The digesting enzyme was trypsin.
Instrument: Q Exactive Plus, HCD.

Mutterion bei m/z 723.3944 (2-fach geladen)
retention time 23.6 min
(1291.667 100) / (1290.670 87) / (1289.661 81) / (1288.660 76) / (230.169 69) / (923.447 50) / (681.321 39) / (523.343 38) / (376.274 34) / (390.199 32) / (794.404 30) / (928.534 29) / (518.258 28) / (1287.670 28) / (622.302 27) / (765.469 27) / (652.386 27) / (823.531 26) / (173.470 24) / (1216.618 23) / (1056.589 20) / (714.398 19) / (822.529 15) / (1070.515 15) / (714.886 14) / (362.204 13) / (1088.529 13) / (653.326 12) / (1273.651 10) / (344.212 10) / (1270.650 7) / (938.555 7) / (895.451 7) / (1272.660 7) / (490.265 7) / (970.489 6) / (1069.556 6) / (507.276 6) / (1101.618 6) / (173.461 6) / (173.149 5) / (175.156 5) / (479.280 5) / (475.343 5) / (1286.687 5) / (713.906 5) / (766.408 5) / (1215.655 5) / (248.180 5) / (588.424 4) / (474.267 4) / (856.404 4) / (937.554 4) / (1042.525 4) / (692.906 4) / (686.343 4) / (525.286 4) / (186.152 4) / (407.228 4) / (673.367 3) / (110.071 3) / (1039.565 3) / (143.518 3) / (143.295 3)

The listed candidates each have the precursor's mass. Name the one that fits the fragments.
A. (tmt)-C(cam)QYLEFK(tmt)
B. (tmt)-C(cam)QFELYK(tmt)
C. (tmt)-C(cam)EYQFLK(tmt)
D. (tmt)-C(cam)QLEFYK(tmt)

Choice A, (tmt)-C(cam)QYLEFK(tmt).

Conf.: secure
Fragment matches: 376.274 y1, 523.343 y2, 652.386 y3, 765.469 y4, 928.534 y5, 1056.589 y6, 390.199 b1, 518.258 b2, 681.321 b3, 794.404 b4, 923.447 b5, 1070.515 b6, 1039.565 y6-NH3, 362.204 a1, 490.265 a2, 653.326 a3, 766.408 a4, 895.451 a5, 1042.525 a6, 714.886 prec-NH3^2, 230.169 tag ion